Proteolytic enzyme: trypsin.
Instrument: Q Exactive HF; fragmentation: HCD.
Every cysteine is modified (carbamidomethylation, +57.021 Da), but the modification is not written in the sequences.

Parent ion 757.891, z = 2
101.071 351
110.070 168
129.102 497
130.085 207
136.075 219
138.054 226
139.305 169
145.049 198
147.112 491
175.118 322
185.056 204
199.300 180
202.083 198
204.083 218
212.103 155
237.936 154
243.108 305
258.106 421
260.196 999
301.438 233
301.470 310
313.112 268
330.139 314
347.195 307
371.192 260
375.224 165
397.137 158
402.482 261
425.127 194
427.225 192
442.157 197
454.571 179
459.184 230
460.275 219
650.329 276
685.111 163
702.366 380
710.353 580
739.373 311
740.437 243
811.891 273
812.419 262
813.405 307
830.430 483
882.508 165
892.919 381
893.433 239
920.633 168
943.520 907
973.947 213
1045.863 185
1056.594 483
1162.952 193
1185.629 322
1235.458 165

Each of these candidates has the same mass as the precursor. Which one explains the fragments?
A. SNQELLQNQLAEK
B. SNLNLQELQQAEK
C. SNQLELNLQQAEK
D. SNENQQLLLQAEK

Best fit: A
Matched ions (b and y): 12 for A, 3 for B, 7 for C and 3 for D.

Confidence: confident, 99%
Fragment ions: 101.071 (Q immonium) | 129.102 (y1-H2O) | 130.085 (y1-NH3) | 147.112 (y1) | 185.056 (b2-NH3) | 202.083 (b2) | 313.112 (b3-NH3) | 330.139 (b3) | 347.195 (y3) | 371.192 (int QEL) | 427.225 (int NQLA) | 442.157 (b4-NH3) | 459.184 (b4) | 460.275 (y4) | 702.366 (y6) | 812.419 (y7-H2O) | 813.405 (b7) | 830.430 (y7) | 943.520 (y8) | 1056.594 (y9) | 1185.629 (y10)